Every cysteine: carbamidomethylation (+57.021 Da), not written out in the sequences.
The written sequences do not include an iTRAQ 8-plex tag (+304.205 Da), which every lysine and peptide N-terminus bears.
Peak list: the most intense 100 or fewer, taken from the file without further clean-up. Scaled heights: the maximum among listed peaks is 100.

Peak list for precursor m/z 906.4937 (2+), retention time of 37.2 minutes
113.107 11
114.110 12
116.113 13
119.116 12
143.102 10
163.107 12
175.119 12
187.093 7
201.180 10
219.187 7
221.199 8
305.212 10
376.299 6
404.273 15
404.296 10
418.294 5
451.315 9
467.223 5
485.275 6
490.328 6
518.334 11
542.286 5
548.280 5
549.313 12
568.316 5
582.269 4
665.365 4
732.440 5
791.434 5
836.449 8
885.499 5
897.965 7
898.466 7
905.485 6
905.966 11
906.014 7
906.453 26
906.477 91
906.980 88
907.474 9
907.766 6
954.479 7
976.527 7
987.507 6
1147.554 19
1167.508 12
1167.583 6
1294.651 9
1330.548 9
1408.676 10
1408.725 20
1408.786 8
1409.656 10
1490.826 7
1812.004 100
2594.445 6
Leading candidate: VNFGNANLEGAVFR (good)
PTMs: only the fixed ones
Molecular formula: C74[13C]7H126N23[15N]O23
Calculated mass: 1810.9633 Da
Precursor error: +5.3 ppm
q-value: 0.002
From protein: Thylakoid lumenal 17.4 kDa protein (Ahy_A07g034132, A0A445CB18)
Taxon: Arachis hypogaea
Neutral mass: 1810.973 Da
Residues the ladder does not order: F3-N5, A6-N7, L8-E9, G10-F13
Assigned peaks:
- reporter, 113.107
- reporter, 114.110
- reporter, 116.113
- reporter, 119.116
- y1, 175.119
- whole tag, 305.212
- b1, 404.273
- a2, 490.328
- b2, 518.334
- y5, 549.313
- y7, 791.434
- b5, 836.449
- prec-NH3^2+, 897.965
- prec-NH3^2+ isotope, 898.466
- y9, 976.527
- y12, 1294.651
- y13, 1408.676

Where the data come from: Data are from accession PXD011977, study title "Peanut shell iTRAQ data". The sample was prepared from Arachis hypogaea. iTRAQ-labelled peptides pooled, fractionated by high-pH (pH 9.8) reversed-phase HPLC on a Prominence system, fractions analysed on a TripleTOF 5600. Experimental condition: run type: fraction series; material: shell; extract: high-pH reversed-phase peptide fraction; itraq channels: mixed treatment conditions. Proteins were proteolysed with trypsin. The instrument was TripleTOF 5600.